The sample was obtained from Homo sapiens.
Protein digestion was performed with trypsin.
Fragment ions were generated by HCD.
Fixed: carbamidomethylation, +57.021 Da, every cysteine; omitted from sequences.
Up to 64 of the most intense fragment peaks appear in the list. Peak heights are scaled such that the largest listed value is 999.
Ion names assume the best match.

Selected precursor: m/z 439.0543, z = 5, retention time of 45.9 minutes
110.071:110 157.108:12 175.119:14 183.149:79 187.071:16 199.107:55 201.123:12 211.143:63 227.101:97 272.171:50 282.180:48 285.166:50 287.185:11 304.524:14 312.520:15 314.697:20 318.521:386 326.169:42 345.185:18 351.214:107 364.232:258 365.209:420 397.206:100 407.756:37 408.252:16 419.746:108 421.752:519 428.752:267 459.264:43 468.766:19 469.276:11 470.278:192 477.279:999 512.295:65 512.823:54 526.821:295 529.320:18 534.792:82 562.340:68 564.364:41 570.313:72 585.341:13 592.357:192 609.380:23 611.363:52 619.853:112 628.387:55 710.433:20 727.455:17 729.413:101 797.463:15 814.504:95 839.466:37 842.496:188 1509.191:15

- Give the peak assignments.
  y1 at 175.119, y2 at 272.171, y4 at 529.320, y5 at 628.387, y5^2 at 314.697, y6 at 727.455, y6^2 at 364.232, y7^2 at 428.752, y8^2 at 477.279, y8^3 at 318.521, y9^2 at 534.792, y10^2 at 570.313, b2 at 285.166, b5 at 592.357, b6 at 729.413, b6^2 at 365.209, b7 at 842.496, b7^2 at 421.752, b8^2 at 470.278, b9^2 at 526.821, b10^2 at 562.340, b11^2 at 619.853, y1-H2O at 157.108, y4-NH3 at 512.295, y5-NH3 at 611.363, y6-NH3 at 710.433, y7-NH3 at 839.466, y7-H2O^2 at 419.746, y8-NH3^2 at 468.766, a5 at 564.364, a7 at 814.504, internal-PL-CO at 183.149, internal-AD at 187.071, internal-PE-CO at 199.107, internal-VT at 201.123, internal-PL at 211.143, internal-PE at 227.101, internal-PLA at 282.180, internal-PEV at 326.169, internal-PLAD at 397.206, imm(H) at 110.071

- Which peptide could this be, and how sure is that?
  RQPPLHLPLADPEVVTRPR (0.99)

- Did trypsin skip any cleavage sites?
  1, after R1.

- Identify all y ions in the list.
  y1, y2, y4, y5, y6, y7, y8, y9 and y10.

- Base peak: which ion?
  The annotation at m/z 477.279 is y8^2, which stands for the last 8 residues (PEVVTRPR), charge 2+.

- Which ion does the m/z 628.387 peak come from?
  At m/z 628.387: y5, corresponding to the last 5 residues (VTRPR), charge 1+.